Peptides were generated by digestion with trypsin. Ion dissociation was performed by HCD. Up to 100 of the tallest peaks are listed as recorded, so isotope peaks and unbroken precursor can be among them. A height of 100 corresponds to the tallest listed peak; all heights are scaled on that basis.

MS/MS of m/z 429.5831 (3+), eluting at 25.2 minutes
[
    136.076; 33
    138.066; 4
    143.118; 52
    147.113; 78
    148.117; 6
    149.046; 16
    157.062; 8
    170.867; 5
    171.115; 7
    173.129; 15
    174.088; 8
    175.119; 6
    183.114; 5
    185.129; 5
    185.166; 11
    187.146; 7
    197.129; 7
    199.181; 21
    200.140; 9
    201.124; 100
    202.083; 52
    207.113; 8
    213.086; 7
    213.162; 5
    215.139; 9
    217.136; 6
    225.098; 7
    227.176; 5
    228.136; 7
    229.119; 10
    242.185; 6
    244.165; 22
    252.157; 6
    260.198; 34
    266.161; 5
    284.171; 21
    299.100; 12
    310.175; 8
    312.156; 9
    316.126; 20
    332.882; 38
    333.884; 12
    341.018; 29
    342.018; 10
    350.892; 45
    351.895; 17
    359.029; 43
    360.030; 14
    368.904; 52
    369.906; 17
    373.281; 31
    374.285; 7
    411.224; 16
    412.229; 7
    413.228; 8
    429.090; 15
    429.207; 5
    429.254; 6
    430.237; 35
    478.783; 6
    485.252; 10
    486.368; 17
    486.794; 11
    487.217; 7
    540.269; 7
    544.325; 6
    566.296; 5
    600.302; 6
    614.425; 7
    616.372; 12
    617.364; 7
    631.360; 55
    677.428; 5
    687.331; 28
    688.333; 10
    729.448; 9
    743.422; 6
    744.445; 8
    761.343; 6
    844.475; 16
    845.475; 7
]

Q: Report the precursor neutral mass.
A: 1285.727 Da, calculated as (m/z − 1.00728) × 3.

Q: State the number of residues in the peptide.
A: Residues: 12.

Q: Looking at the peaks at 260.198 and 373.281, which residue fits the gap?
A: With a residue mass of 113.084, leucine or isoleucine (L/I) matches the gap of 113.083.

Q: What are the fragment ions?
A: 147.113 y1, 148.117 y1 isotope, 174.088 a2, 187.146 y3²⁺, 202.083 b2, 242.185 y2-H2O, 260.198 y2, 373.281 y3, 374.285 y3 isotope, 486.368 y4, 486.794 y9²⁺, 540.269 b5-H2O, 614.425 y6, 729.448 y7, 844.475 y8, 845.475 y8 isotope

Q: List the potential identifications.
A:
- NSIKDDGALLIK (high)

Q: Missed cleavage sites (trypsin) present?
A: 1, C-terminal to K4.